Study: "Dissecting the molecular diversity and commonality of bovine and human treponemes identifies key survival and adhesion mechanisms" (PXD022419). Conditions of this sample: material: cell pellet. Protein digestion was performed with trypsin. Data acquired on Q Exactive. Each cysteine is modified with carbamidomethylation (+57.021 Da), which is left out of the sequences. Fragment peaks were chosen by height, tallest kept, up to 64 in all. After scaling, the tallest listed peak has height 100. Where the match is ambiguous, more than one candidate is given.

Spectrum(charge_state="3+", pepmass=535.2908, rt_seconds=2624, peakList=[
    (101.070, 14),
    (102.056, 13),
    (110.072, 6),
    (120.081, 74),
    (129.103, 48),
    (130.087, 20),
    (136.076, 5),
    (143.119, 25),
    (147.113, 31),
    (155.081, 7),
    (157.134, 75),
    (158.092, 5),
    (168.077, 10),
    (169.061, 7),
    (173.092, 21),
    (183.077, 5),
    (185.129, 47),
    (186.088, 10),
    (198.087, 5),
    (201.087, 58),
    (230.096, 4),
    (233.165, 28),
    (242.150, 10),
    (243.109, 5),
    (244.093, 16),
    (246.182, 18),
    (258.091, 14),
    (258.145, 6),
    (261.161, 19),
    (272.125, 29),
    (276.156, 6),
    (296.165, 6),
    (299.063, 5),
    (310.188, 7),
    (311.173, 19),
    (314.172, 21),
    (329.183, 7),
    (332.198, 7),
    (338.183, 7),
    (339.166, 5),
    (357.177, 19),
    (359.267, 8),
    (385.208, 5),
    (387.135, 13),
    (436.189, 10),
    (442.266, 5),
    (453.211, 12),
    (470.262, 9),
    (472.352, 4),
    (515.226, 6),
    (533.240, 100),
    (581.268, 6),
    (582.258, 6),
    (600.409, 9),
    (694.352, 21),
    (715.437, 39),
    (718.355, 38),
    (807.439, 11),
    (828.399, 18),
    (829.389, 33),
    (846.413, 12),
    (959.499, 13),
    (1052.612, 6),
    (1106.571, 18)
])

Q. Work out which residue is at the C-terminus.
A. Lysine, i.e. K.

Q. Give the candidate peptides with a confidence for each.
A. LAEALFLQGKPCEK (firm, 99%)

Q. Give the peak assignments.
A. immonium Q 101.070 | immonium E 102.056 | immonium F 120.081 | y1-H2O 129.103 | y1-NH3 130.087 | y1 147.113 | a2 157.134 | internal QG-CO 158.092 | internal AE-CO 173.092 | internal AE-H2O 183.077 | b2 185.129 | internal QG 186.088 | internal AE 201.087 | internal PC-CO 230.096 | internal LF-CO 233.165 | internal LQ 242.150 | internal PC 258.091 | y2-H2O 258.145 | internal LF 261.161 | internal AEA 272.125 | y2 276.156 | b3-H2O 296.165 | b3 314.172 | internal ALF 332.198 | b4 385.208 | internal PCE 387.135 | y3 436.189 | y4-H2O 515.226 | y4 533.240 | y6 718.355 | y7-H2O 828.399 | y7-NH3 829.389 | y7 846.413 | y8 959.499 | y9 1106.571

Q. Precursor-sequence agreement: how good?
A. From the calculated m/z, 535.2886, an error of +4.1 ppm follows.

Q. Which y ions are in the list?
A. y1, y2, y3, y4, y6, y7, y8 and y9.

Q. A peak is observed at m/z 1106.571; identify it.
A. The ion at m/z 1106.571 is y9, corresponding to the last 9 residues (FLQGKPCEK), charge 1+.

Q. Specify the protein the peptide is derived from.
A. Tetratricopeptide repeat protein (FUT82_08490, A0AAE6ITK8, Treponema phagedenis), residues 510 to 523; it is shared, with other genes numbering 1.